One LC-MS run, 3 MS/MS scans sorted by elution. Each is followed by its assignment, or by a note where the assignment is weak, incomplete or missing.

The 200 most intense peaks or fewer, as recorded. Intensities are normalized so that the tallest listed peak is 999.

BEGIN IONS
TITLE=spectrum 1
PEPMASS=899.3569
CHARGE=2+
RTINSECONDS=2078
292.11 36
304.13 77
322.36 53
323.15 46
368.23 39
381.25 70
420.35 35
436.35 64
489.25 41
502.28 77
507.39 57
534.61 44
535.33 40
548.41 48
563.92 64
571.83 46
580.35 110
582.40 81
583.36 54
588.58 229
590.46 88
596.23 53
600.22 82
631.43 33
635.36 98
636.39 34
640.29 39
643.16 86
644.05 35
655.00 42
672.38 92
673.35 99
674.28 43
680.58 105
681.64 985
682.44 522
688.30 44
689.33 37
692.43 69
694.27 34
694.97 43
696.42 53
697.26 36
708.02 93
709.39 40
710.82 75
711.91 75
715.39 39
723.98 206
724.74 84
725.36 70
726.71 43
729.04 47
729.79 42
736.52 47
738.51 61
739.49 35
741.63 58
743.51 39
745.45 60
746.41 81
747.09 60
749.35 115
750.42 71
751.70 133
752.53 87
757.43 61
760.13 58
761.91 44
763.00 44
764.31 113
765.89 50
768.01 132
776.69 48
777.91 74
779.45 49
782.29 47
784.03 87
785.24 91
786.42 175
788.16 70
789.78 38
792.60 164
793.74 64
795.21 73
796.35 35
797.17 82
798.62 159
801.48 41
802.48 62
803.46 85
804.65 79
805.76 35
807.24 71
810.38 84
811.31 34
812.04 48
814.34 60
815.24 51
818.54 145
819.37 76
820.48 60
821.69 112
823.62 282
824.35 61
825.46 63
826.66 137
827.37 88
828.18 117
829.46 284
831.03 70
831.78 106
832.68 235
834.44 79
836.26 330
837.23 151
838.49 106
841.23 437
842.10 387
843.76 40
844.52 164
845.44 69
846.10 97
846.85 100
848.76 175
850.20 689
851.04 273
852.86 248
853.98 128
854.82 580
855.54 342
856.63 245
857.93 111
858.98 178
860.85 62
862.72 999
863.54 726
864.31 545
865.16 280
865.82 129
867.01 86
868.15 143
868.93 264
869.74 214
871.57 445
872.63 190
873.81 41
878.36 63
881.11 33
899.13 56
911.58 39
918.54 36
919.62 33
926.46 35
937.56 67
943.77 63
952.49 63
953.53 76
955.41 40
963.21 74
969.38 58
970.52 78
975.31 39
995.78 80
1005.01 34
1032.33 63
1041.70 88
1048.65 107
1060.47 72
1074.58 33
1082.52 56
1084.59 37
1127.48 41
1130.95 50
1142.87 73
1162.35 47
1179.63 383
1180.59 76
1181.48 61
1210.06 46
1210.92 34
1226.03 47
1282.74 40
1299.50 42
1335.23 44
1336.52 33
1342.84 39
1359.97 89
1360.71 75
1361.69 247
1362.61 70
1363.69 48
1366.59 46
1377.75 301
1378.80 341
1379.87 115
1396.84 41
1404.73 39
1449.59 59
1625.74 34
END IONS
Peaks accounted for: y2 +ER at 304.13, y5 +SDE at 635.36, y6 +N at 749.35, y9 +SVF at 1082.52, y10 +P at 1179.63, y10(2+) at 590.46, y12 +PT at 1377.75, y14(2+) +HS[Phospho] at 841.23, b6 at 715.39, y7-H2O at 878.36, y13-H3PO4(2+) at 723.98, y14-H3PO4(2+) at 792.60, b5-H2O at 600.22, b8-H3PO4 at 803.46, prec-H3PO4(2+) at 850.20, y5 isotope at 636.39, y6 isotope at 750.42, y10 isotope at 1180.59
Sequence: DHS[Phospho]PTPSVFNSDEER with an M+1 precursor
Estimated confidence: moderate
Other possibilities: DHSPT[Phospho]PSVFNSDEER with an M+1 precursor (very weak)
Protein match: Pre-mRNA 3'-end-processing factor FIP1 (FIP1L1, Q6UN15)

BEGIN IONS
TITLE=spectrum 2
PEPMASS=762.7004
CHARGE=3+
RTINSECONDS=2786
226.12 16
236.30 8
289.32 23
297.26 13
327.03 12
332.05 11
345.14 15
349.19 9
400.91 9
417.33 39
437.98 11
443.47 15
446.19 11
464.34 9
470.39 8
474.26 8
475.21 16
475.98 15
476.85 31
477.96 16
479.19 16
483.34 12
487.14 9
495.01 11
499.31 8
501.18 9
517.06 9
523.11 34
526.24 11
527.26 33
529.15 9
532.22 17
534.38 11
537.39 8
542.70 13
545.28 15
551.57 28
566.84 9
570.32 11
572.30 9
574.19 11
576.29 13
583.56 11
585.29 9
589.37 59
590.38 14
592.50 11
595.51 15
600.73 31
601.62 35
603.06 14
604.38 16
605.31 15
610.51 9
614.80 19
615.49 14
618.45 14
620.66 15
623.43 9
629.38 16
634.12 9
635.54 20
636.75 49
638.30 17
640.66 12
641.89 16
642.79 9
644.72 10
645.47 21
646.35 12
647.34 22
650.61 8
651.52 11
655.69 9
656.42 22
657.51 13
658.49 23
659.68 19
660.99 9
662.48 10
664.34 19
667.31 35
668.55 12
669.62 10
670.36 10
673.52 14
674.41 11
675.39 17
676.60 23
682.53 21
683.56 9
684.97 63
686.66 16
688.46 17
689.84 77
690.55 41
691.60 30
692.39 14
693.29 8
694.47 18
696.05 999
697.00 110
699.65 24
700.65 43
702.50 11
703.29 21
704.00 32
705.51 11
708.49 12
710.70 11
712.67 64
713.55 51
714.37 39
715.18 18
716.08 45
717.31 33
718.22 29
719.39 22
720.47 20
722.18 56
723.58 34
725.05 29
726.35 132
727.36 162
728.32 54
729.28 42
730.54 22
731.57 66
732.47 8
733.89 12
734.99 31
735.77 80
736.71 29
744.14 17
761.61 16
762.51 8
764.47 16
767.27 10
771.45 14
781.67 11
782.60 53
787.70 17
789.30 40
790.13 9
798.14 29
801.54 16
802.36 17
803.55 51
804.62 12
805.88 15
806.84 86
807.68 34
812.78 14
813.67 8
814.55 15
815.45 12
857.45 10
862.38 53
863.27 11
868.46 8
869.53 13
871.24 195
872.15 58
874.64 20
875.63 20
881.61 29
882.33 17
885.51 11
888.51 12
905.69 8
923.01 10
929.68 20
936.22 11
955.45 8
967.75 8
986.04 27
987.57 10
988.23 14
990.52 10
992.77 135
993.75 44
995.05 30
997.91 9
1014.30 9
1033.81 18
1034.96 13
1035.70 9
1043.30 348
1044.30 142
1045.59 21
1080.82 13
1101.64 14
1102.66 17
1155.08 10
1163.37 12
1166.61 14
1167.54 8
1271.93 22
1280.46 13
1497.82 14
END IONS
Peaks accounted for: y6 at 716.08, y12(2+) at 600.73, y16(2+) at 806.84, y17(2+) +E at 871.24, y18(2+) +Y[Phospho] at 992.77, y19(2+) +T at 1043.30, y19(3+) at 696.05
Sequence: TVTY[Phospho]EDPQAVGGLASALDNRK with an M+1 precursor
Estimated confidence: moderate
Other possibilities: TVT[Phospho]YEDPQAVGGLASALDNRK with an M+1 precursor (very weak)
Protein match: TOM1-like protein 2 (TOM1L2, Q6ZVM7)

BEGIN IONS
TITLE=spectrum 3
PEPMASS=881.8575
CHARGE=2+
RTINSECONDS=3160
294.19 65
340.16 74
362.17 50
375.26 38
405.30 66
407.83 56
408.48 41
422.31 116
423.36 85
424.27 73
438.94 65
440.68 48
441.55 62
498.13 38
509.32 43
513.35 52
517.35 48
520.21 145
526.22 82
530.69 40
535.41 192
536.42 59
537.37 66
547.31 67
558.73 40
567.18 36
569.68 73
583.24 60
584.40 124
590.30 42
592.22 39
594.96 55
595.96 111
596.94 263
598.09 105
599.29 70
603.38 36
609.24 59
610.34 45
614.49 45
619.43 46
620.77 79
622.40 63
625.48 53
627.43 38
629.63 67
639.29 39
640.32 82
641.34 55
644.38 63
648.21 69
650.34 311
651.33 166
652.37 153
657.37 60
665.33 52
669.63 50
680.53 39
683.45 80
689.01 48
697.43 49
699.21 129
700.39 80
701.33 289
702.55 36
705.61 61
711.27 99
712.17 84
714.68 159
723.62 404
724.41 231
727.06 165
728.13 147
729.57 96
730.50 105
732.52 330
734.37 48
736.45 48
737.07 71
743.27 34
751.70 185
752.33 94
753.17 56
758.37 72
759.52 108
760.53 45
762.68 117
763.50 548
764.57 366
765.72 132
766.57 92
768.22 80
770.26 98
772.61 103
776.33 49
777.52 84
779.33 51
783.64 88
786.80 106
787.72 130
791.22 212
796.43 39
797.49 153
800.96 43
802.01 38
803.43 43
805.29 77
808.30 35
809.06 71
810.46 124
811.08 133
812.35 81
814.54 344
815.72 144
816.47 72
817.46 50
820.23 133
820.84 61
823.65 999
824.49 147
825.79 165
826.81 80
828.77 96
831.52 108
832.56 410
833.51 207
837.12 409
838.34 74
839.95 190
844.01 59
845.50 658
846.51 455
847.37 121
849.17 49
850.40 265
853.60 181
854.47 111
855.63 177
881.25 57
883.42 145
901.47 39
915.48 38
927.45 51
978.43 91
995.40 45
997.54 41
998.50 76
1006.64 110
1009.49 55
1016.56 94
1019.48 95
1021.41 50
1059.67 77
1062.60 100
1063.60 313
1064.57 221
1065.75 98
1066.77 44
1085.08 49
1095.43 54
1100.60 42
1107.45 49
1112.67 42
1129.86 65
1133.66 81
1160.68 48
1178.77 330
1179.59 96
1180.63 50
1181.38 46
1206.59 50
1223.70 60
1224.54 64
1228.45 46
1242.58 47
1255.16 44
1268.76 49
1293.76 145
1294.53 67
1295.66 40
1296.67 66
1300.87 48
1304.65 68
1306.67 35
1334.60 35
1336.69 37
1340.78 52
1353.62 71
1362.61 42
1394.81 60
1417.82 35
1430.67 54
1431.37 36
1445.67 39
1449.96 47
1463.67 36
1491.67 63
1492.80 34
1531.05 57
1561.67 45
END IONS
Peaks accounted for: y2 +FK at 294.19, y3 +Q at 422.31, y4 +L at 535.41, y5 +D at 650.34, y6 +I at 763.50, y7 +Y[Phospho] at 1006.64, y8 +G at 1063.60, y9 +D at 1178.77, y10 +D at 1293.76, y12 +S[Phospho]T at 1561.67, b5 at 584.40, b6 +D at 699.21, y3-NH3 at 405.30, y4-H2O at 517.35, y12-H3PO4 at 1463.67, y12-H3PO4(2+) at 732.52, b8-H3PO4 at 901.47, b11-H3PO4 at 1242.58, a3 at 340.16, prec-H3PO4(2+) at 832.56, y4 isotope at 536.42, y5 isotope at 651.33, y8 isotope at 1064.57, y9 isotope at 1179.59
Sequence: LSS[Phospho]TDDGY[Phospho]IDLQFK with an M+1 precursor
Estimated confidence: weak
Other possibilities: LS[Phospho]STDDGY[Phospho]IDLQFK with an M+1 precursor (very weak); LSST[Phospho]DDGY[Phospho]IDLQFK with an M+1 precursor (very weak)
Protein match: Transmembrane protein 230 (TMEM230, Q96A57)

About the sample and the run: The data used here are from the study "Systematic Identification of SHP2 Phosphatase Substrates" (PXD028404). The sample under study is from Homo sapiens. The study identifies direct substrates of the tyrosine phosphatase SHP2 (PTPN11) by combining three phosphoproteomic experiments in SHP2-knockout HEK293 cells re-expressing wild-type or substrate-trapping (C459S/D425A) SHP2 after EGF stimulation. The experiments are pull-down of the trapping mutant complex, global phosphotyrosine profiling, and an in vitro dephosphorylation assay of vanadate-released trapped substrates. DOK1 pull-downs were used for validation. The sample: strain: HEK293 SHP2 knockout; material: cells; genotype: SHP2 C459S/D425A substrate-trapping mutant; treatment: EGF; extract: global, PT66 phosphotyrosine antibody and PolyMAC enrichment. Proteins were digested with trypsin. Instrument used: LTQ Orbitrap Velos. Fragmentation used: CID. Fragment masses are of low resolution, good to about 0.5 m/z.